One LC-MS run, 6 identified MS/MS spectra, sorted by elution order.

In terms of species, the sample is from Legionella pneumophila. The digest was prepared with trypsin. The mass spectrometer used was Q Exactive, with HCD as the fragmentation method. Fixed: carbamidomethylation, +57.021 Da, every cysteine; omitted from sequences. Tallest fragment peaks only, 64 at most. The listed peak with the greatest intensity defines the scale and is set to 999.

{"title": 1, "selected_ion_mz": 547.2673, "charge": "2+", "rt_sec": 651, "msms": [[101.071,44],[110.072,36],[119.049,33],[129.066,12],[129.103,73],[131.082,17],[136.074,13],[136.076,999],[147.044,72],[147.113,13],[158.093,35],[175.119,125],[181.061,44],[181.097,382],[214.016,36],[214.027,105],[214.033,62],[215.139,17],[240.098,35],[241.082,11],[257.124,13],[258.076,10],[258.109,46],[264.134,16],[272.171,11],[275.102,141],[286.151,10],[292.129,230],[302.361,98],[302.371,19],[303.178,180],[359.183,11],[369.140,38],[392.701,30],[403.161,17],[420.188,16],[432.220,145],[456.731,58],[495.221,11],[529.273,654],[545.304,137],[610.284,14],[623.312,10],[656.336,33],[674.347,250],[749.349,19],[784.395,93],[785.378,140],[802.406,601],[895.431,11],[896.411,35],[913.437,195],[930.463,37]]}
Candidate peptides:
- YQQEIQ[Deamidated]QR (prob. 0.98)
Molecular formula: C46H72N14O17
Fragment ions: 101.071 is immonium Q, 136.076 is immonium Y, 158.093 is y1-NH3, 175.119 is y1, 240.098 is internal-QE-H2O, 257.124 is internal-QQ, 258.109 is internal-QE, 264.134 is a2, 275.102 is b2-NH3, 286.151 is y2-NH3, 292.129 is b2, 303.178 is y2, 392.701 is y6-H2O^2+, 403.161 is b3-NH3, 420.188 is b3, 432.220 is y3, 456.731 is y7-H2O^2+, 545.304 is y4, 656.336 is y5-H2O, 674.347 is y5, 784.395 is y6-H2O, 785.378 is y6-NH3, 802.406 is y6, 913.437 is y7-NH3, 930.463 is y7

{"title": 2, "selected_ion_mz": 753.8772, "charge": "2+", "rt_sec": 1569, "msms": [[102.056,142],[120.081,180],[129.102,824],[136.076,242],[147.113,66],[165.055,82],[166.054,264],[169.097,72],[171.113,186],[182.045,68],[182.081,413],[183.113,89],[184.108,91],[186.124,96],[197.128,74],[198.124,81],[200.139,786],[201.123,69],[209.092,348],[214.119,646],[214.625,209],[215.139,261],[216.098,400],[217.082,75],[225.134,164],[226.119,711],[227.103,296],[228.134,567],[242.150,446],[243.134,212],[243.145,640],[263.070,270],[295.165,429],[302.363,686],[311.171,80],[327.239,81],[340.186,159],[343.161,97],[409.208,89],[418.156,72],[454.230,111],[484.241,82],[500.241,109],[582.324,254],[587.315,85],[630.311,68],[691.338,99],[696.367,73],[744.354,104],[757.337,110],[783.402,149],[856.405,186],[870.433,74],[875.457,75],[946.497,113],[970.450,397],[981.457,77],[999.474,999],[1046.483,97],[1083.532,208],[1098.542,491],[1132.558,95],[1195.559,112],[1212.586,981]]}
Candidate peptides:
- NKPEINSSEVNIY (prob. 0.98)
Molecular formula: C65H103N17O24
Termini: one end was not made by the enzyme
Fragment ions: 102.056 is immonium E, 136.076 is immonium Y, 182.081 is y1, 225.134 is b2-H2O, 226.119 is b2-NH3, 243.145 is b2, 295.165 is y2, 340.186 is internal-PEI, 343.161 is internal-EVN, 409.208 is y3, 418.156 is internal-NSSE, 454.230 is internal-PEIN, 500.241 is b9^2+, 582.324 is b5, 696.367 is b6, 783.402 is b7, 870.433 is b8, 981.457 is b9-H2O, 999.474 is b9, 1098.542 is b10, 1195.559 is b11-NH3, 1212.586 is b11

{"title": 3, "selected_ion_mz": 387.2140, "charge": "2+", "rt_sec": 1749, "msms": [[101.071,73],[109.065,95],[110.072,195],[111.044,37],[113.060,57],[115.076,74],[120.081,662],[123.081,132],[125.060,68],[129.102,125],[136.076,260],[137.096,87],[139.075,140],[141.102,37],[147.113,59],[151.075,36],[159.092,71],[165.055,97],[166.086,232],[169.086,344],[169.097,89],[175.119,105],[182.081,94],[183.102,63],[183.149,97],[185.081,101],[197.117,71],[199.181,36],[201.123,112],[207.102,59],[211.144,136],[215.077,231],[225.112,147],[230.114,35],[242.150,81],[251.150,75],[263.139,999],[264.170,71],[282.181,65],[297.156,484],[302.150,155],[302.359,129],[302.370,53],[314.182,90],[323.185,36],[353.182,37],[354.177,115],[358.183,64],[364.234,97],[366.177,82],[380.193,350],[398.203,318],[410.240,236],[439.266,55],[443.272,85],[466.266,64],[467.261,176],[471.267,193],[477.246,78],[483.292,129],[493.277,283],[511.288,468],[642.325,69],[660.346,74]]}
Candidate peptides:
- IPAQTPF (prob. 0.99)
Molecular formula: C37H56N8O10
Termini: one end was not made by the enzyme
Fragment ions: 101.071 is immonium Q, 120.081 is immonium F, 166.086 is y1, 183.149 is a2, 211.144 is b2, 263.139 is y2, 264.170 is b3-H2O, 282.181 is b3, 297.156 is internal-PAQ, 398.203 is internal-PAQT, 410.240 is b4, 483.292 is a5, 493.277 is b5-H2O, 511.288 is b5, 642.325 is y6-H2O

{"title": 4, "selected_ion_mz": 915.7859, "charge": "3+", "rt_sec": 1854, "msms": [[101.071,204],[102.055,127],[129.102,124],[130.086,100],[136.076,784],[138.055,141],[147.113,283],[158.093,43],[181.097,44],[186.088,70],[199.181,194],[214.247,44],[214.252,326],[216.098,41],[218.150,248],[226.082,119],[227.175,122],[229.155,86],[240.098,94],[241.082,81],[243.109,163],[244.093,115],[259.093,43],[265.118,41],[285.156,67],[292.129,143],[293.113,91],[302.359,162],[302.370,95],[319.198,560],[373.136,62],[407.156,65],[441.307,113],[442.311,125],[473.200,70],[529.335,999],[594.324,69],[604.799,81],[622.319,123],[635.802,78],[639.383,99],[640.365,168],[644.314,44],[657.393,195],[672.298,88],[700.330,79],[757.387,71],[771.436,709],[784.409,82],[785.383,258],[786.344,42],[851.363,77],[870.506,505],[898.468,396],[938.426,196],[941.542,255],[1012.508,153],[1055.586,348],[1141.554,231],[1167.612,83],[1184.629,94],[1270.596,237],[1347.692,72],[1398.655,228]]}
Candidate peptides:
- LLEEHYINEEQYQ[Deamidated]NAVNQPITAK (prob. 0.98)
Molecular formula: C121H185N31O42
Fragment ions: 101.071 is immonium Q, 102.055 is immonium E, 129.102 is y1-H2O, 130.086 is y1-NH3, 136.076 is immonium Y, 147.113 is y1, 158.093 is internal-NA-CO, 186.088 is internal-NA, 199.181 is a2, 216.098 is internal-NE-CO, 218.150 is y2, 226.082 is internal-NE-H2O, 227.175 is b2, 241.082 is internal-EE-H2O, 243.109 is internal-NQ, 244.093 is internal-NE, 259.093 is internal-EE, 265.118 is internal-YQ[Deamidated]-CO, 285.156 is internal-NAV, 292.129 is internal-QY, 293.113 is internal-YQ[Deamidated], 319.198 is y3, 373.136 is internal-NEE, 407.156 is internal-YQ[Deamidated]N, 529.335 is y5, 594.324 is a5, 622.319 is b5, 635.802 is b10^2+, 639.383 is y6-H2O, 640.365 is y6-NH3, 657.393 is y6, 757.387 is a6, 771.436 is y7, 785.383 is b6, 870.506 is y8, 898.468 is b7, 938.426 is b15^2+, 941.542 is y9, 1012.508 is b8, 1055.586 is y10, 1141.554 is b9, 1167.612 is y11-NH3, 1184.629 is y11, 1270.596 is b10, 1347.692 is y12, 1398.655 is b11

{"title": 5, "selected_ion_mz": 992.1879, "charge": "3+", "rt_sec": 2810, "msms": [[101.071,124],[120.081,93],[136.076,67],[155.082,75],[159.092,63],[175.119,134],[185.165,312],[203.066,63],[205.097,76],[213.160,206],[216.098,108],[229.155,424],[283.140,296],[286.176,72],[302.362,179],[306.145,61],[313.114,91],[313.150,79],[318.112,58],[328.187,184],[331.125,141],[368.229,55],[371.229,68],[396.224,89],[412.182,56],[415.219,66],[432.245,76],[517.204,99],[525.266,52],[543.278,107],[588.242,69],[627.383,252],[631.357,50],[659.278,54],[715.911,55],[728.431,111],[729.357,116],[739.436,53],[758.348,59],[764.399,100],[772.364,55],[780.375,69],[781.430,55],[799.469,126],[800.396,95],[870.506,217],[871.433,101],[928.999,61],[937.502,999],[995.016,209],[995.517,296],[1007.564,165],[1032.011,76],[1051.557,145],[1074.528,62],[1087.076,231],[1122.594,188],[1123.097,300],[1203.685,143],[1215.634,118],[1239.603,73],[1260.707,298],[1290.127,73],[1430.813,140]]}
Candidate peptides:
- IVDSQWAALDPSQMGLGPVHAATPILER at M+2 (prob. 0.99)
Molecular formula: C132H210N36O40S
Fragment ions: 101.071 is immonium Q, 155.082 is internal-GP, 159.092 is immonium W, 175.119 is y1, 185.165 is a2, 203.066 is internal-DS, 213.160 is b2, 216.098 is internal-SQ, 313.114 is internal-DSQ-H2O, 313.150 is internal-PSQ, 328.187 is b3, 331.125 is internal-DSQ, 415.219 is b4, 517.204 is internal-DSQW, 525.266 is b5-H2O, 543.278 is b5, 627.383 is y5, 715.911 is y14^2+, 728.431 is y6, 729.357 is b6, 781.430 is y15^2+, 799.469 is y7, 800.396 is b7, 870.506 is y8, 871.433 is b8, 937.502 is y18^2+, 995.016 is y19^2+, 995.517 is y19^2+ isotope, 1007.564 is y9, 1051.557 is y20^2+, 1087.076 is y21^2+, 1122.594 is y22^2+, 1123.097 is y22^2+ isotope, 1203.685 is y11, 1215.634 is y23^2+, 1260.707 is y12, 1430.813 is y14

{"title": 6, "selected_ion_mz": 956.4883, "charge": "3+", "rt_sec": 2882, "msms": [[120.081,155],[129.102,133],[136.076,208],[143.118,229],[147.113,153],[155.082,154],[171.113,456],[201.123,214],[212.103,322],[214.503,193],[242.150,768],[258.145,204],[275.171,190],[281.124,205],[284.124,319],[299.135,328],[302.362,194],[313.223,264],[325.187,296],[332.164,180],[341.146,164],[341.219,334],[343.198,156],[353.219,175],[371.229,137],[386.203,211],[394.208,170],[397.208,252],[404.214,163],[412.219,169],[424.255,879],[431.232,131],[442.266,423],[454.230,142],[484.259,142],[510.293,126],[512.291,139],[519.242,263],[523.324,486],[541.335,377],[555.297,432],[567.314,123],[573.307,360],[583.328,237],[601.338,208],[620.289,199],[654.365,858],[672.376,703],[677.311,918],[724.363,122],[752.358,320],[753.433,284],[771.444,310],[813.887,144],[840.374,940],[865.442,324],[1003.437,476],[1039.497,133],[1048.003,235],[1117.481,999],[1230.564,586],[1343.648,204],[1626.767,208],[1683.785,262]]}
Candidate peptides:
- VAAVTVMVPNSLGPGELINYYGTDEQK at M+2 (prob. 0.99)
Molecular formula: C127H201N31O42S
Fragment ions: 129.102 is y1-H2O, 136.076 is immonium Y, 143.118 is a2, 147.113 is y1, 155.082 is internal-GP, 171.113 is b2, 201.123 is internal-VT, 212.103 is internal-PN, 242.150 is b3, 258.145 is y2-NH3, 275.171 is y2, 281.124 is internal-PNS-H2O, 284.124 is internal-PGE, 299.135 is internal-PNS, 313.223 is a4, 325.187 is internal-LGPG, 332.164 is internal-TVM, 341.146 is internal-GPGE, 341.219 is b4, 343.198 is internal-AAVT, 371.229 is internal-AVTV, 386.203 is y3-H2O, 397.208 is internal-PGEL, 404.214 is y3, 412.219 is internal-PNSL, 424.255 is b5-H2O, 431.232 is internal-VTVM, 442.266 is b5, 510.293 is internal-PGELI, 519.242 is y4, 523.324 is b6-H2O, 541.335 is b6, 620.289 is y5, 654.365 is b7-H2O, 672.376 is b7, 677.311 is y6, 753.433 is b8-H2O, 771.444 is b8, 813.887 is y14^2+, 840.374 is y7, 1003.437 is y8, 1039.497 is y19-NH3^2+, 1048.003 is y19^2+, 1117.481 is y9, 1230.564 is y10, 1343.648 is y11, 1626.767 is y14, 1683.785 is y15